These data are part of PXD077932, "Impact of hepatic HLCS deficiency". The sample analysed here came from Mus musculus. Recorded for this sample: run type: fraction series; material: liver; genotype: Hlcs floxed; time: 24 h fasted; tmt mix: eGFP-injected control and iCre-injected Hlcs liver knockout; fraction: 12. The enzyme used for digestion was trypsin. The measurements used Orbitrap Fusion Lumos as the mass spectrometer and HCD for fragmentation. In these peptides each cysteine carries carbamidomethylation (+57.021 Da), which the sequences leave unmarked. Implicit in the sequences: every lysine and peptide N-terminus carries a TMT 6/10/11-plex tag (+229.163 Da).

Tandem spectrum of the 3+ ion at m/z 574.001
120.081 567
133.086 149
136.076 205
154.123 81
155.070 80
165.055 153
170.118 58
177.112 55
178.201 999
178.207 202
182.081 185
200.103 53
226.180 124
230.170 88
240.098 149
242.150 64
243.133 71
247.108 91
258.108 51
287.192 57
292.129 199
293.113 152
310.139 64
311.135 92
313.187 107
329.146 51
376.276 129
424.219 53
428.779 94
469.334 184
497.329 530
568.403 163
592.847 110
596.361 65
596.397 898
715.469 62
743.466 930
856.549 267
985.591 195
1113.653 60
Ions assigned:
| m/z | ion |
|---|---|
| 120.08 | F immonium |
| 136.08 | Y immonium |
| 182.08 | y1 |
| 200.10 | int QA |
| 230.17 | cleaved tag |
| 240.10 | int EQ-H2O |
| 242.15 | int IQ |
| 243.13 | int LE |
| 258.11 | int EQ |
| 287.19 | b1 |
| 292.13 | y2-H2O |
| 293.11 | y2-NH3 |
| 310.14 | y2 |
| 311.14 | int EQA-H2O |
| 313.19 | int QAL |
| 329.15 | int EQA |
| 469.33 | a3 |
| 497.33 | b3 |
| 568.40 | a4 |
| 596.40 | b4 |
| 715.47 | a5 |
| 743.47 | b5 |
| 856.55 | b6 |
| 985.59 | b7 |
| 1113.65 | b8 |
Proposed sequence: GPLVFLEQALIQY (confidence 99%)
Modifications: only the fixed ones
Elemental formula: C80[13C]4H131N16[15N]O21
Monoisotopic mass: 1718.9810 Da
Cleavages seen: 9 of 12
Protein's organism: Mus musculus
Neutral mass: 1718.981 Da
Peptide ends: one end was not made by the enzyme